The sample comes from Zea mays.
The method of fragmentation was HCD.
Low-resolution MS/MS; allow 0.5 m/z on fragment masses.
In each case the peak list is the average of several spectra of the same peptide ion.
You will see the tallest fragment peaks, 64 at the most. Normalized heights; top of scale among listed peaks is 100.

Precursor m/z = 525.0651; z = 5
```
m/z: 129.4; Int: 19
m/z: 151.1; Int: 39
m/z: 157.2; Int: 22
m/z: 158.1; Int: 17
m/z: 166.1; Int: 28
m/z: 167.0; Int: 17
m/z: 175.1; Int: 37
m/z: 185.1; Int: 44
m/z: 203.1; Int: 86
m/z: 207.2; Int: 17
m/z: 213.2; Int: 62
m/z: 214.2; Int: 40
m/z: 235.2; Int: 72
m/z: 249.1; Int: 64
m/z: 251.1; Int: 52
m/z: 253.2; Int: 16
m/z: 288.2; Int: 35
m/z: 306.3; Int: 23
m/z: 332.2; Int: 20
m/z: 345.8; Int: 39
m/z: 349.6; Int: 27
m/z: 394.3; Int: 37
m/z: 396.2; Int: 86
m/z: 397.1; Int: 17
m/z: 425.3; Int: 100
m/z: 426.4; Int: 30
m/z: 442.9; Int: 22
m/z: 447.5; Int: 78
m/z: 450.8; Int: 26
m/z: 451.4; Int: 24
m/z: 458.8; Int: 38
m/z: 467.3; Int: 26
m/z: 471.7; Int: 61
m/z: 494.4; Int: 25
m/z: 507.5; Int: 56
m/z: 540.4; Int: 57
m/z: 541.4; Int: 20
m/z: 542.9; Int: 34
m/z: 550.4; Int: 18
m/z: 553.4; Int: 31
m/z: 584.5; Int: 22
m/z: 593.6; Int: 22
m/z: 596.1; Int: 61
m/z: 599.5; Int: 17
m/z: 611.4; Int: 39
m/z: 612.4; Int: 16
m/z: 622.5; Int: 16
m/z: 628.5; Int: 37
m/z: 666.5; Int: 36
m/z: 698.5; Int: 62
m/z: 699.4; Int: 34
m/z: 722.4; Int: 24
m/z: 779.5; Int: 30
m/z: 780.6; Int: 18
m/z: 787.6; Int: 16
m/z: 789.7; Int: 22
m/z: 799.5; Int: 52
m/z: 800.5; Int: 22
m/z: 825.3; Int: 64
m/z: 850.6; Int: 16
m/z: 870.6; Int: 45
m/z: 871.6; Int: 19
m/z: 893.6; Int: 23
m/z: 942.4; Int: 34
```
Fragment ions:
ion	m/z
y1+	175.1
y2+	288.2
y3+	425.3
y4+	540.4
y5+	611.4
y5++	306.3
y6+	698.5
y7+	799.5
y8+	870.6
y14++	789.7
y15++	825.3
y16++	893.6
y16+++	596.1
y17++	942.4
y17+++	628.5
b2+	249.1
b3+	396.2
y1-H2O+	157.2
b3+ isotope	397.1
y3+ isotope	426.4
y4+ isotope	541.4
y5+ isotope	612.4
y6+ isotope	699.4
y7+ isotope	800.5
y8+ isotope	871.6
Possible peptides:
1) TM(ox)FMPDPHALRPDLLATSADHLR (95%)
Chemical formula: C114H181N33O34S2; Calculated mass: 2620.2890 Da; Residues whose order the peaks leave open: T1-M2, M4-D6, L10-L15